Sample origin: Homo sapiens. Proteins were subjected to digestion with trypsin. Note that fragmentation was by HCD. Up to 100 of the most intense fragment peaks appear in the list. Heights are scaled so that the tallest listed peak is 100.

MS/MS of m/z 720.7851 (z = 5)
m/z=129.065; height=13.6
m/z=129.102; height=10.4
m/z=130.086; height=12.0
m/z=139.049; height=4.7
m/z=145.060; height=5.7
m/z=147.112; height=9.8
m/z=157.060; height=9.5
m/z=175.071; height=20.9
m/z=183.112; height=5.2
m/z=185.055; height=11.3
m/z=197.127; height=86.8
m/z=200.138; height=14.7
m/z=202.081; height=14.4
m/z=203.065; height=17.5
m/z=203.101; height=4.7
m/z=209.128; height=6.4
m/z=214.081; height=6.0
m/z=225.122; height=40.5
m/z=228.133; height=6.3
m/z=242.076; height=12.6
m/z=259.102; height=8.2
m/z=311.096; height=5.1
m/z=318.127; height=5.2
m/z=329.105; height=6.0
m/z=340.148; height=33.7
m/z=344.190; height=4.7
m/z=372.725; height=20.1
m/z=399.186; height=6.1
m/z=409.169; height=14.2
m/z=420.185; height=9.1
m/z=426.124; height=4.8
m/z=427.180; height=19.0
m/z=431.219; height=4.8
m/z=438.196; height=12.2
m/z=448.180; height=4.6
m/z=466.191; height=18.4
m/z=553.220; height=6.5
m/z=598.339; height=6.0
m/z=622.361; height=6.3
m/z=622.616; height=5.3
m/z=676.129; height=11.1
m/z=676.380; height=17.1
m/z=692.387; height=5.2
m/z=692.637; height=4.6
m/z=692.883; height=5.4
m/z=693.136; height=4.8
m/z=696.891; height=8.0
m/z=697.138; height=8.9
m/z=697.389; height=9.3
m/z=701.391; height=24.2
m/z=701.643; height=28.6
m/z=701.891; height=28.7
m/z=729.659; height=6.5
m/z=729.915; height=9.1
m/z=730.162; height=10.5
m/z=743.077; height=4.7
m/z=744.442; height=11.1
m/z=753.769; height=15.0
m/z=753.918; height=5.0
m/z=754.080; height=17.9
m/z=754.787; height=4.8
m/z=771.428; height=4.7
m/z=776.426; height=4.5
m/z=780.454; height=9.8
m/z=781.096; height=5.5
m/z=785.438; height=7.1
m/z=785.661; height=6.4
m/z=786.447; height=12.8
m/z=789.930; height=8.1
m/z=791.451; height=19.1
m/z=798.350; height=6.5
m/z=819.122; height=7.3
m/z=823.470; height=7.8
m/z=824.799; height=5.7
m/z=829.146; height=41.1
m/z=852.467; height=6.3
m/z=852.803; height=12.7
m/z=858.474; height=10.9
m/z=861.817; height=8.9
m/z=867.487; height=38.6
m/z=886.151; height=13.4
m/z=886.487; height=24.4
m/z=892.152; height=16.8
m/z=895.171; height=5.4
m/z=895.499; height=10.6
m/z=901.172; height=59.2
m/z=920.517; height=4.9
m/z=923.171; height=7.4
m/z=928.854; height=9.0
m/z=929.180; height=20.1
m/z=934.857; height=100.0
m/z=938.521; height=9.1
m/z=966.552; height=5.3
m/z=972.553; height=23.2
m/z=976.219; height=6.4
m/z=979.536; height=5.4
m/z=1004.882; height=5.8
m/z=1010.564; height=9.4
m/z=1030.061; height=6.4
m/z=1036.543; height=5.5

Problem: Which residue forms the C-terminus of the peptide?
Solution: Lysine, written K.

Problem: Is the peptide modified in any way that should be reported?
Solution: Yes, it bears cyclisation to pyroglutamate on the N-terminus.

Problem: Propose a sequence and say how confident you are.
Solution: [-17.0265]-QIDSGSNLTTDLIVQRIITNRLEYEARNQKK 0.99

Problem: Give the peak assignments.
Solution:
129.102 → y1-H2O
130.086 → y1-NH3
145.060 → int. SG
147.112 → y1
175.071 → int. DS-CO
185.055 → int. DS-H2O
197.127 → a2
200.138 → int. NL-CO
202.081 → int. SN
203.065 → int. DS
203.101 → int. TT
225.122 → b2
228.133 → int. NL
259.102 → int. GSN
318.127 → int. TTD
340.148 → b3
372.725 → y6²⁺
399.186 → a4
409.169 → b4-H2O
427.180 → b4
466.191 → b5-H2O
553.220 → b6-H2O
744.442 → y6
791.451 → y19³⁺
798.350 → b8
829.146 → y20³⁺
867.487 → y21³⁺
901.172 → y22³⁺
934.857 → y23³⁺
938.521 → y15²⁺
972.553 → y24³⁺
1010.564 → y25³⁺
1036.543 → y8

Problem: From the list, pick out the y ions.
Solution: y1, y6, y8, y15, y19, y20, y21, y22, y23, y24 and y25.

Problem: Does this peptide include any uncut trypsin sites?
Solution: 4 missed: after R16, R21, R27 and K30.

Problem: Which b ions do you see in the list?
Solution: b2, b3, b4 and b8.

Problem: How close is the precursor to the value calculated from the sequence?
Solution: The calculated m/z equals 720.7886; accordingly, the error equals -4.9 ppm.